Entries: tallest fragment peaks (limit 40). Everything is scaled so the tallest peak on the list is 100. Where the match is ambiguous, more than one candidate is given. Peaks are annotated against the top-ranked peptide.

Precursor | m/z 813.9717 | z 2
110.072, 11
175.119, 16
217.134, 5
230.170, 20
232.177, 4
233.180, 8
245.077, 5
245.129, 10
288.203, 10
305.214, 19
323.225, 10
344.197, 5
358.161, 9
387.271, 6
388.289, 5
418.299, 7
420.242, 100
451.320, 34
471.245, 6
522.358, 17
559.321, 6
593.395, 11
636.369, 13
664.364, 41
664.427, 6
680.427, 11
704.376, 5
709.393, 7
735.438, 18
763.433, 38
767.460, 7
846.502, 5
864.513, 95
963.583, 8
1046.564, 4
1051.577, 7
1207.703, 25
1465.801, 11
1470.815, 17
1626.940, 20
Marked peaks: y1 451.320, y2 522.358, y3 593.395, y4 680.427, y5 767.460, y6 864.513, y7 963.583, y9 1207.703, b1 420.242, b3 664.364, b4 763.433, y6-H2O 846.502, a3 636.369, a4 735.438, precursor 1626.940, int. PF-CO 217.134, int. PF 245.129, int. PFV 344.197, intact tag 305.214
Top candidate: [+304.2071]-DPFVPSSAAK[+304.2071]
P(correct): 99%
Close rivals: n/a
Molecular formula: C62[13C]14H121N13[15N]4O21; Calculated mass: 1625.9274 Da; Intensity explained: 73%; Bonds covered: 8 of 9; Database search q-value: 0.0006; Protein match: Epidermal growth factor receptor substrate 15-like 1 (EPS15L1, Q9UBC2); Neutral mass: 1625.929 Da

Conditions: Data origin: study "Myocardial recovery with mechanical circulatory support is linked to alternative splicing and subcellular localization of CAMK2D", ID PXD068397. Source species: Homo sapiens. Protease for the digest: trypsin. The peptides were measured on Q Exactive HF-X. Fragment m/z values are singly charged equivalents where a charge could be assigned, and as recorded otherwise.